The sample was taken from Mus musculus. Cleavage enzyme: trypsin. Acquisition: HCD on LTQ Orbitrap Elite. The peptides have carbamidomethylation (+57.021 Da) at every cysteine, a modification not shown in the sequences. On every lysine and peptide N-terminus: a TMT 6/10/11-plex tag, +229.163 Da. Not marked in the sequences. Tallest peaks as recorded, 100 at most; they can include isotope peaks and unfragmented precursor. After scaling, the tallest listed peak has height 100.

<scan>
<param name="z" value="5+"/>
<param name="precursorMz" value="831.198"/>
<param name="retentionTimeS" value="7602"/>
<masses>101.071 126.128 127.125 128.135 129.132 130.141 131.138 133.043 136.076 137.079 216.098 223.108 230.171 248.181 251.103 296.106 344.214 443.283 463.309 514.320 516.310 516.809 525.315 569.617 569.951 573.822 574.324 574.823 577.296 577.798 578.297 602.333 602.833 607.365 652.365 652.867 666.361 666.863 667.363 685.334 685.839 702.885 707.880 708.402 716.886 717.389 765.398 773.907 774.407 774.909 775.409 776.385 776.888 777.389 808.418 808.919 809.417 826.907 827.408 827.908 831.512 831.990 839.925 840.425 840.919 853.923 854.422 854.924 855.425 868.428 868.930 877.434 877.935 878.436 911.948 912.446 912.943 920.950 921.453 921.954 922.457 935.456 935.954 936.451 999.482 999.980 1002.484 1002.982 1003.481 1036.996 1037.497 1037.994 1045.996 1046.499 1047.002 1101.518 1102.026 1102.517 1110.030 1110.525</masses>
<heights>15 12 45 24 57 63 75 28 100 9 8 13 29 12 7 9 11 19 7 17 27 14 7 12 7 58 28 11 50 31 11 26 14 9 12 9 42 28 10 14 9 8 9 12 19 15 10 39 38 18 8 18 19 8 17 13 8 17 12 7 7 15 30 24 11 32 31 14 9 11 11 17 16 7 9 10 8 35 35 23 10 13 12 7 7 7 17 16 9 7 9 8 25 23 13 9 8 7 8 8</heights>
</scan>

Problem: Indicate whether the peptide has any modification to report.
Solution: Yes. Reportable: deamidation on N6 and oxidation on M18.

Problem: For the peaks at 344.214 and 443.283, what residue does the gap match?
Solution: Taking the difference yields 99.069, in agreement with valine (V), residue mass 99.068.

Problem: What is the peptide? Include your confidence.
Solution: {"NVACKN(deam)GQTNCYQSYSTM(ox)SITDCRETGSSK": "99%"}

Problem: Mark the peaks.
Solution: 101.071 -> Imm-Q, 126.128 -> reporter ion, 127.125 -> reporter ion, 128.135 -> reporter ion, 129.132 -> reporter ion, 130.141 -> reporter ion, 131.138 -> reporter ion, 133.043 -> Imm-C(cam), 136.076 -> Imm-Y, 137.079 -> Imm-Y+i, 216.098 -> int(TN), 223.108 -> int(SY-CO), 230.171 -> tag ion, 251.103 -> int(SY), 344.214 -> b1, 443.283 -> b2, 463.309 -> y2, 514.320 -> b3, 516.310 -> b5^2, 516.809 -> b5^2+i, 573.822 -> b6^2, 574.324 -> b6^2+i, 574.823 -> b6^2+2i, 577.296 -> y8^2, 577.798 -> y8^2+i, 578.297 -> y8^2+2i, 602.333 -> b7^2, 602.833 -> b7^2+i, 607.365 -> y4, 666.361 -> b8^2, 666.863 -> b8^2+i, 667.363 -> b8^2+2i, 685.334 -> y10^2, 685.839 -> y10^2+i, 707.880 -> b9-H2O^2, 716.886 -> b9^2, 717.389 -> b9^2+i, 765.398 -> b10-NH3^2, 773.907 -> b10^2, 774.407 -> b10^2+i, 774.909 -> b10^2+2i, 775.409 -> b10^2+3i, 776.385 -> y12-H2O^2, 776.888 -> y12-H2O^2+i, 777.389 -> y12-H2O^2+2i, 853.923 -> b11^2, 854.422 -> b11^2+i, 854.924 -> b11^2+2i, 855.425 -> b11^2+3i, 935.456 -> b12^2, 935.954 -> b12^2+i, 936.451 -> b12^2+2i, 999.482 -> b13^2, 999.980 -> b13^2+i